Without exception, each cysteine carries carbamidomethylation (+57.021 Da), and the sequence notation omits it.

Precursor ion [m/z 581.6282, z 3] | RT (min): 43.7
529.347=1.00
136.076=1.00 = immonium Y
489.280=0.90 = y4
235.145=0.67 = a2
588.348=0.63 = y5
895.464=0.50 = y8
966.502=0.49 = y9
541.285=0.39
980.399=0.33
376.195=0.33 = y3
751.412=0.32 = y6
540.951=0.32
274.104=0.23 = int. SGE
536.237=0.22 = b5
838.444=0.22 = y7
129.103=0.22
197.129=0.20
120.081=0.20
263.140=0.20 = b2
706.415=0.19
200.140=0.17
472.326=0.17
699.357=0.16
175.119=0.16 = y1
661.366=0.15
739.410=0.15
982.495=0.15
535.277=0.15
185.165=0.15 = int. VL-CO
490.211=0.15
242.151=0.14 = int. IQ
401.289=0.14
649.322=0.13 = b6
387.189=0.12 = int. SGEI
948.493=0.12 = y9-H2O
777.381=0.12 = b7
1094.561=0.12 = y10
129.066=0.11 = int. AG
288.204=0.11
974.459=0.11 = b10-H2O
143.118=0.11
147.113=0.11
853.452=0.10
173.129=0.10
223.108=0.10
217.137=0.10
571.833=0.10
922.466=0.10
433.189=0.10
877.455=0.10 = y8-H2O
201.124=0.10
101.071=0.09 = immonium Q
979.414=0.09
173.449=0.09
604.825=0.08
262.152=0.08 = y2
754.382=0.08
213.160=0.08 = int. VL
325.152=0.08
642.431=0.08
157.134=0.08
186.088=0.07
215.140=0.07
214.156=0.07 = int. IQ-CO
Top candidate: VYSGEIQAGSYVLNSR - high, 99%
Modifications: none; Molecular formula: C76H119N21O26; Calculated mass: 1741.8635 Da; Error: -0.4 ppm; Explained intensity: 55%; Cleavages seen: 12 of 15; Observed mass: 1741.863 Da; Residues whose order the peaks leave open: V1-Y2, S3-E5

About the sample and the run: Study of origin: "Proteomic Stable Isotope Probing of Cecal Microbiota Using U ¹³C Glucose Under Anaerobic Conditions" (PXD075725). Recorded for this sample: organism: mouse cecal microbiota; treatment: 100% U-13C glucose labelling; medium: deoxygenated M9 medium with 0.3 g/L sodium thioglycolate; setting: anaerobic incubation. Digestion enzyme: trypsin. The instrument was Orbitrap Fusion Lumos, and the fragmentation method was HCD.